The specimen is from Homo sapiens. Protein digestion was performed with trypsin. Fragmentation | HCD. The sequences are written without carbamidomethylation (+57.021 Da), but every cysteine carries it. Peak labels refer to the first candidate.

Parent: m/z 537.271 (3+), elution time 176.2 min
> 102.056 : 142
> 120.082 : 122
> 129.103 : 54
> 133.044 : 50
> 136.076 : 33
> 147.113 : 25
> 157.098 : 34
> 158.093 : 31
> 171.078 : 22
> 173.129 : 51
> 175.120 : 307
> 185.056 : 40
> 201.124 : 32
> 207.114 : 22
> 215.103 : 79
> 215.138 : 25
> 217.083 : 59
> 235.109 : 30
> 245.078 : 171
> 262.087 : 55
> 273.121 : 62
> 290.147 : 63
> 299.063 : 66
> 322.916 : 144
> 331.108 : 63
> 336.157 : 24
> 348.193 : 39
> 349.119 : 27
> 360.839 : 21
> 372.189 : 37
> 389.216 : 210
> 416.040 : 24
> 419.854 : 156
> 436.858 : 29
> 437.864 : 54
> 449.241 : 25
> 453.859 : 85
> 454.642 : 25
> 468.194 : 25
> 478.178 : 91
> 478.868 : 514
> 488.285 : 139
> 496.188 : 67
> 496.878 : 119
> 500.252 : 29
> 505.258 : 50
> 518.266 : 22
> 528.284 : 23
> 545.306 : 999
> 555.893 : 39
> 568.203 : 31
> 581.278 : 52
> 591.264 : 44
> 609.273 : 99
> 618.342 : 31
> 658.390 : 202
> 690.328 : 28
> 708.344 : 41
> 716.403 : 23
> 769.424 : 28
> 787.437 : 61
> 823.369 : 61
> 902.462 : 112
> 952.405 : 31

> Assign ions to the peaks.
545.306 -> y5, 175.120 -> y1, 389.216 -> y3, 658.390 -> y6, 245.078 -> internal DE, 102.056 -> immonium E, 488.285 -> y4, 120.082 -> immonium F, 902.462 -> y8, 609.273 -> b5, 478.178 -> b4-H2O, 215.103 -> internal VD, 496.188 -> b4, 290.147 -> y2, 331.108 -> b3-H2O, 273.121 -> y2-NH3, 823.369 -> b7, 787.437 -> y7, 217.083 -> internal DE-CO, 262.087 -> b2, 129.103 -> internal GV-CO, 581.278 -> a5, 133.044 -> a1, 591.264 -> b5-H2O, 708.344 -> b6, 348.193 -> internal SFL, 372.189 -> y3-NH3, 157.098 -> internal GV, 952.405 -> b8, 158.093 -> y1-NH3, 235.109 -> internal SF, 690.328 -> b6-H2O, 769.424 -> y7-H2O, 349.119 -> b3, 468.194 -> a4, 449.241 -> internal TSFL, 336.157 -> internal TSF, 528.284 -> y5-NH3, 207.114 -> internal SF-CO

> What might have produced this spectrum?
CTSFLVDELGVVDR (99%)